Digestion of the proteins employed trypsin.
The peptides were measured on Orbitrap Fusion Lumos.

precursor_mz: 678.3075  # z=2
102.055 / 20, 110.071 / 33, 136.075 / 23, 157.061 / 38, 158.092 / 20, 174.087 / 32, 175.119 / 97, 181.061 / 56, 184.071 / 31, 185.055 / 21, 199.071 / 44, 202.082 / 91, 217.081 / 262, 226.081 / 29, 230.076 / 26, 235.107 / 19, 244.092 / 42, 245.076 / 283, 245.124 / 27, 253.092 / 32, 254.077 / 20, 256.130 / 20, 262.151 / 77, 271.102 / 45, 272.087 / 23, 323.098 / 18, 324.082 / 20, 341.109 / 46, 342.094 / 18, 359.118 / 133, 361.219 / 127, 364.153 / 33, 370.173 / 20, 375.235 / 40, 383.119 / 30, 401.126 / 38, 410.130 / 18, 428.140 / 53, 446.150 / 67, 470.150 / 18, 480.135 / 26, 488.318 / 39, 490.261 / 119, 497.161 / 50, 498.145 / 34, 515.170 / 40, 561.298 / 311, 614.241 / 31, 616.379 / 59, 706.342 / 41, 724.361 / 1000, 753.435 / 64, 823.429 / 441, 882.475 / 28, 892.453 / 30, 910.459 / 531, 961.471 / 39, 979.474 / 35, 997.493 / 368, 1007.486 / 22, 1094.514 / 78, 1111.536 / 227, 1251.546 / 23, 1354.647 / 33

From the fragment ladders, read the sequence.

Charge 2+ and m/z 678.3075 put the neutral mass of the precursor at 1354.600 Da.

y ladder, starting at 19.018 for water plus a proton, read from the C-terminus:
y1 175.119: +156.101 = R
y2 262.151: +87.032 = S
y3 361.219: +99.068 = V
y4 490.261: +129.042 = E
y5 561.298: +71.037 = A
y6 724.361: +163.063 = Y
y7 823.429: +99.068 = V
y8 910.459: +87.030 = S
y9 997.493: +87.034 = S
y10 1111.536: +114.043 = N
Step from the last y ion to MH+: 244.07 = a gap that could be D + E, or M(+15.99) + P

The b-ion series, read from the N-terminus, with a start of 1.007 (one proton):
b2 245.076: +244.069 = a gap that could be D + E, or M(+15.99) + P
b3 359.118: +114.042 = N
b4 446.150: +87.032 = S

What the steps support is (244.069 Da)NSSVYAEVSR; they leave the rest open.

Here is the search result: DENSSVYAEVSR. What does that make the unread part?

The gap of 244.069 is DE, calculated 244.070.
Its calculated mass is 1354.600 Da, and the precursor gives 1354.600.

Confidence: high
Assigned peaks: y1 at 175.119; y2 at 262.151; y3 at 361.219; y4 at 490.261; y5 at 561.298; y6 at 724.361; y7 at 823.429; y8 at 910.459; y9 at 997.493; y10 at 1111.536; b2 at 245.076; b3 at 359.118; b4 at 446.150; y1-NH3 at 158.092; y2-NH3 at 245.124; y8-H2O at 892.453; y9-H2O at 979.474; y10-NH3 at 1094.514; b3-H2O at 341.109; b3-NH3 at 342.094; b4-H2O at 428.140; b5-H2O at 515.170; b6-H2O at 614.241; a2 at 217.081; internal NS-CO at 174.087; internal NS-H2O at 184.071; internal NS at 202.082; internal EN-H2O at 226.081; internal YA at 235.107; internal EN at 244.092; Imm-E at 102.055; Imm-Y at 136.075